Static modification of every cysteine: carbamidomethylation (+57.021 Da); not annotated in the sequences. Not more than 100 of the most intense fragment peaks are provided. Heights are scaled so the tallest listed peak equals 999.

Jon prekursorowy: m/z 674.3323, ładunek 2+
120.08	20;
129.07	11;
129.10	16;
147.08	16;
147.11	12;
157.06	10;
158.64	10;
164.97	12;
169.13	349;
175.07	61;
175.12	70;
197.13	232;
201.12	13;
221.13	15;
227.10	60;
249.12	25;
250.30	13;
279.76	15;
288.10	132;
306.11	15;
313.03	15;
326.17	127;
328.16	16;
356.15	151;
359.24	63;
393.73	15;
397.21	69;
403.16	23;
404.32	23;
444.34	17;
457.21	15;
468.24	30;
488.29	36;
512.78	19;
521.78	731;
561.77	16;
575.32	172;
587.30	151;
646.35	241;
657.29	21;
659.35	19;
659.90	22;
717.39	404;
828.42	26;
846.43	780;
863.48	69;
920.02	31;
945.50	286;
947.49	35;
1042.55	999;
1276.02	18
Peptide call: SSMPVEAASEALR - 0.99
Modifications: none; Error: +0.0 ppm; Bonds covered: 10 of 12; From protein: Protocadherin-12 (PCDH12, Q9NPG4); Protein's organism: Homo sapiens; Order not fixed by the main ion series: A11-L12
Fragment assignments: 147.08: a2, 157.06: b2-H2O, 169.13: PV-CO internal, 175.07: b2, 175.12: y1, 197.13: PV internal, 288.10: b3-H2O, 306.11: b3, 326.17: PVE internal, 359.24: y3, 397.21: PVEA internal, 403.16: b4, 468.24: PVEAA internal, 488.29: y4, 512.78: y10-H2O^2+, 521.78: y10^2+, 575.32: y5, 587.30: y11^2+, 646.35: y6, 717.39: y7, 828.42: y8-H2O, 846.43: y8, 945.50: y9, 1042.55: y10

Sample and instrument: The sample was sourced from Homo sapiens. Digestion was done with trypsin. Fragmentation = HCD.